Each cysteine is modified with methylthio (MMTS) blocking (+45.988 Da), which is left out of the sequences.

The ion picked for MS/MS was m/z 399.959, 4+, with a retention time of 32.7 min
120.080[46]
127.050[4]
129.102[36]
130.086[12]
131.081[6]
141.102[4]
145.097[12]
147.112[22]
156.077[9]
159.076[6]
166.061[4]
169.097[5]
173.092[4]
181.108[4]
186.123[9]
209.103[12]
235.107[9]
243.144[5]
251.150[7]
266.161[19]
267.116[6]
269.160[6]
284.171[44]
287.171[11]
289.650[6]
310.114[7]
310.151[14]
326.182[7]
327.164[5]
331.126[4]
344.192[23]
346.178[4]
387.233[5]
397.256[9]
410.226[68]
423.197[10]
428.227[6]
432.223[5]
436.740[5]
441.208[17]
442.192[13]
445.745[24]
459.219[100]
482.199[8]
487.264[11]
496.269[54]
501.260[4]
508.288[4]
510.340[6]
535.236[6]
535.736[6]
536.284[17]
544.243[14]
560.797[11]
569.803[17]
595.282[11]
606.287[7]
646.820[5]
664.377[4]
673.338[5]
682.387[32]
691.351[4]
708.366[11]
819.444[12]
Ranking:
#1 KGTGN(deam)FTAHGDIIHK	very strong
Formula: C70H109N21O22
Monoisotopic mass: 1595.8056 Da
Explained intensity: 85%
Backbone bonds with an ion: 12 of 14
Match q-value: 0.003
Measured neutral mass: 1595.807 Da
Labelled peaks:
147.112: y(1)
284.171: y(2)
397.256: y(3)
510.340: y(4)
682.387: y(6)
819.444: y(7)
410.226: y(7)^2+
445.745: y(8)^2+
496.269: y(9)^2+
569.803: y(10)^2+
186.123: b(2)
287.171: b(3)
344.192: b(4)
459.219: b(5)
606.287: b(6)
544.243: b(11)^2+
129.102: y(1)-H2O
130.086: y(1)-NH3
266.161: y(2)-H2O
664.377: y(6)-H2O
436.740: y(8)-H2O^2+
487.264: y(9)-H2O^2+
560.797: y(10)-H2O^2+
646.820: y(12)-H2O^2+
169.097: b(2)-NH3
269.160: b(3)-H2O
326.182: b(4)-H2O
327.164: b(4)-NH3
441.208: b(5)-H2O
442.192: b(5)-NH3
535.236: b(11)-H2O^2+
131.081: internal GT-CO
145.097: internal TA-CO
159.076: internal GT
173.092: internal TA
181.108: internal AH-CO
209.103: internal AH
251.150: internal IH
310.114: internal HGD
310.151: internal TAH
331.126: internal GTGN(deam)
423.197: internal HGDI
120.080: F immonium
535.736: b(11)-H2O^2+ M+1

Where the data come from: The peptides come from proteins digested with trypsin. The fragmentation method was HCD.